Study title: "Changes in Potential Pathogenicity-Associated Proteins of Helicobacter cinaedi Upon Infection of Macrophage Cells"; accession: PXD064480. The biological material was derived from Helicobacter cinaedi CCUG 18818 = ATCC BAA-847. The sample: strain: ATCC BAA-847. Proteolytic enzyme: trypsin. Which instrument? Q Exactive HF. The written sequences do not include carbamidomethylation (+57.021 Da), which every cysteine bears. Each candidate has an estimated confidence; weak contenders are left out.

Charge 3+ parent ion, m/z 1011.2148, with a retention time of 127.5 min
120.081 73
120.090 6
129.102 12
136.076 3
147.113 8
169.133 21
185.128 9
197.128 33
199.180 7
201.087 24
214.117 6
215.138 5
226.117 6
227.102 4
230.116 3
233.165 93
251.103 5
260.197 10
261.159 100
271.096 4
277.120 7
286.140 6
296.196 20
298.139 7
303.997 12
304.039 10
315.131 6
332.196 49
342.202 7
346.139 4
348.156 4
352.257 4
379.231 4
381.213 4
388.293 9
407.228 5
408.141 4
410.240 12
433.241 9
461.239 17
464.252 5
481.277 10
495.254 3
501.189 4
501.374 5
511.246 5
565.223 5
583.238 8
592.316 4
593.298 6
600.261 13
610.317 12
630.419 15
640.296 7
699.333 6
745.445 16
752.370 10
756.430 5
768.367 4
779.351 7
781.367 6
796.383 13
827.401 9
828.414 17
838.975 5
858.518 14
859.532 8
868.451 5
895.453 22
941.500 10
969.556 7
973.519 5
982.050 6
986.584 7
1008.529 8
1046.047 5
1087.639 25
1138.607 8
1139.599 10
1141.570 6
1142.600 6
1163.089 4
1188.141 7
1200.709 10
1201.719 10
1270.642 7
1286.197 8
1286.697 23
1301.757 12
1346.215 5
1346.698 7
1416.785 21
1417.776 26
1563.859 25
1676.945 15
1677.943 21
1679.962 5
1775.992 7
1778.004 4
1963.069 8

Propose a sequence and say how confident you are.
FLAEPVVNAEGEVLFDTLTQLDELKLK
Chance of being right: 99%

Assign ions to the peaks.
  120.081 imm. F
  129.102 y1-H2O+
  147.113 y1+
  169.133 internal-PV-CO
  185.128 internal-LA
  197.128 internal-PV
  201.087 internal-AE
  214.117 internal-VN
  215.138 internal-TL
  227.102 internal-EP
  233.165 a2+
  260.197 y2+
  261.159 b2+
  286.140 internal-GEV
  296.196 internal-PVV
  298.139 internal-AEP
  315.131 internal-NAE
  332.196 b3+
  342.202 internal-EVL
  388.293 y3+
  410.240 internal-PVVN
  433.241 a4+
  461.239 b4+
  481.277 internal-PVVNA
  501.374 y4+
  610.317 internal-PVVNAE
  630.419 y5+
  745.445 y6+
  756.430 b7+
  838.975 y14++
  858.518 y7+
  941.500 b9+
  969.556 y8-NH3+
  986.584 y8+
  1046.047 y18++
  1087.639 y9+
  1138.607 y20++
  1188.141 y21++
  1200.709 y10+
  1201.719 y10+ M+1
  1286.197 y23++
  1286.697 y23++ M+1
  1301.757 y11+
  1416.785 y12+
  1563.859 y13+
  1676.945 y14+
  1677.943 y14+ M+1
  1775.992 y15+

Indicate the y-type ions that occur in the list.
y1, y2, y3, y4, y5, y6, y7, y8, y9, y10, y11, y12, y13, y14, y15, y18, y20, y21 and y23.

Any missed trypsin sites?
1 in total, after K25.

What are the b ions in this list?
b2, b3, b4, b7 and b9.